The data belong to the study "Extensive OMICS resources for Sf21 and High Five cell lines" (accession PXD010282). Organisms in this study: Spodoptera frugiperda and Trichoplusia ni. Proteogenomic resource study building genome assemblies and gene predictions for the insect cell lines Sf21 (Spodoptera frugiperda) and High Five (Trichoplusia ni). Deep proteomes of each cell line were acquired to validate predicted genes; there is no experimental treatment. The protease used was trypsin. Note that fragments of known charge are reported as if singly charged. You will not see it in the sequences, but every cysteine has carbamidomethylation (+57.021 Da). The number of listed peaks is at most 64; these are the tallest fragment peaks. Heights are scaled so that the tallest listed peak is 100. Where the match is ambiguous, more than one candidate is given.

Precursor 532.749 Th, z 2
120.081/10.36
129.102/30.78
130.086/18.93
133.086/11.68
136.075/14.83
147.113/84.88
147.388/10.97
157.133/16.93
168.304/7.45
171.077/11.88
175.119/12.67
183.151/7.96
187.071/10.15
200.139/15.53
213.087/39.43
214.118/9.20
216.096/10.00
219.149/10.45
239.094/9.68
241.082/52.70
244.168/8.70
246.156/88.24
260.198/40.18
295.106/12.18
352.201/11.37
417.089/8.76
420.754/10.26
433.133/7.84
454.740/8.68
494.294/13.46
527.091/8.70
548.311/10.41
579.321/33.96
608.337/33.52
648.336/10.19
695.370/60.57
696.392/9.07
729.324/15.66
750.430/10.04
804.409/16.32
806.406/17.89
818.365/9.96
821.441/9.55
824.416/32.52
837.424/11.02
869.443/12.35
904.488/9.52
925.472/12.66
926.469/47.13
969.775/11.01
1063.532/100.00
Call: [Gln->pyro-Glu]-QEESNSFLK (prob. 99%)
Modifications: cyclisation to pyroglutamate on the N-terminus
Formula: C46H69N11O18
Cleavages seen: 6 of 8
Protein's organism: Trichoplusia ni
Precursor neutral mass: 1063.483 Da
Annotated peaks:
ion	m/z
Imm-F	120.081
y1-H2O	129.102
y1-NH3	130.086
y1	147.113
a2	213.087
b2	241.082
y2	260.198
y4	494.294
y5	608.337
y6	695.370
y7-H2O	806.406
y7	824.416